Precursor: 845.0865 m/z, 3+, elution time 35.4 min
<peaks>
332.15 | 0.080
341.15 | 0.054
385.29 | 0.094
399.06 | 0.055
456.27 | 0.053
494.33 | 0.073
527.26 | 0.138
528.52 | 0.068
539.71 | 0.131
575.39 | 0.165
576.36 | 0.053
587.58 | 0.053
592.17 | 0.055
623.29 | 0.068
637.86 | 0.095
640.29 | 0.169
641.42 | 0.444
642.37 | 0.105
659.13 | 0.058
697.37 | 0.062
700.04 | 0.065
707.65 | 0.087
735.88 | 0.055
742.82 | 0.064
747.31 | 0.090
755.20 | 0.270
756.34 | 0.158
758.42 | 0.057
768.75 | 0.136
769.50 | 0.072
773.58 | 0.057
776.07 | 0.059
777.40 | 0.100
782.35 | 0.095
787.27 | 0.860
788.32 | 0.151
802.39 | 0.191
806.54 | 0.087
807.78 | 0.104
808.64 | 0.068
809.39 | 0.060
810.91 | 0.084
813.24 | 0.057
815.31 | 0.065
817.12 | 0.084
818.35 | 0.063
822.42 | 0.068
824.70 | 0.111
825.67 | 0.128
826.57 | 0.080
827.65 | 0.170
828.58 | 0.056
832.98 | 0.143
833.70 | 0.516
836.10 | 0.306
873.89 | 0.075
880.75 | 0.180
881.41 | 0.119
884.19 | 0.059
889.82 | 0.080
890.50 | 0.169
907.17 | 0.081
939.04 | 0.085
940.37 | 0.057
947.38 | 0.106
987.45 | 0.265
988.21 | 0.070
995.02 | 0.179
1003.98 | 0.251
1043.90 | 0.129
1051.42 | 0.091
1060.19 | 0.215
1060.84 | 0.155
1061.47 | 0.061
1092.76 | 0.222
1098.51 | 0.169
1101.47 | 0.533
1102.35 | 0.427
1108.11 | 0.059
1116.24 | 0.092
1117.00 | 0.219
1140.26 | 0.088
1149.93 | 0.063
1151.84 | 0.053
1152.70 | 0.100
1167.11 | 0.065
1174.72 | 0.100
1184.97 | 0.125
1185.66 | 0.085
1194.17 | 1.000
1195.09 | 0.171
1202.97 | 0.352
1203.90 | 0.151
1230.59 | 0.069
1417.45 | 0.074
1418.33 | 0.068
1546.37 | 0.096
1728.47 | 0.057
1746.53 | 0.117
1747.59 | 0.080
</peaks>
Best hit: KGDILLDENC(cam)C(cam)VESLPDKDGKK 99%
Elemental formula: C105H177N29O39S2
Precursor mass error: +7.0 ppm
Matched intensity: 51%
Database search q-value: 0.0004
Protein match: Switch-associated protein 70 (SWAP70, Q9UH65)
Residues: 251-272
Order not fixed by the main ion series: C10-V12, S14-L15, P16-D17, G20-K21
Ions assigned: y3 (332.15) | y9 2+ (494.33) | b5 (527.26) | y5 (575.39) | y5 M+1 (576.36) | b6-NH3 (623.29) | b6 (640.29) | y18 3+ (707.65) | b7 (755.20) | b7 M+1 (756.34) | y13 2+ (768.75) | y7 (787.27) | y7 M+1 (788.32) | y21 3+ (802.39) | b14 2+ or y14-NH3 2+ (817.12) | y14 2+ (825.67) | b15 2+ (873.89) | b8 (884.19) | y15 2+ (889.82) | y16 2+ (947.38) | y9 (987.45) | y17-H2O 2+ (995.02) | y17 2+ (1003.98) | b18 2+ (1043.90) | y18-H2O 2+ (1051.42) | y18 2+ (1060.84) | y10-H2O (1098.51) | b19 2+ (1101.47) | y19-H2O 2+ (1108.11) | y19 2+ (1117.00) | y20 2+ (1174.72) | b21-H2O 2+ (1184.97) | b21 2+ (1194.17) | y21 2+ (1202.97) | b12 (1417.45) | b12 M+1 (1418.33) | b15 (1746.53) | b15 M+1 (1747.59)

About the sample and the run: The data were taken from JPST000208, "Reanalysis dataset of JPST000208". Sample species: Homo sapiens. Cleavage enzyme: trypsin. Mass spectrometer: LTQ Orbitrap Velos. Fragments were measured at unit resolution, so match them within 0.5 m/z.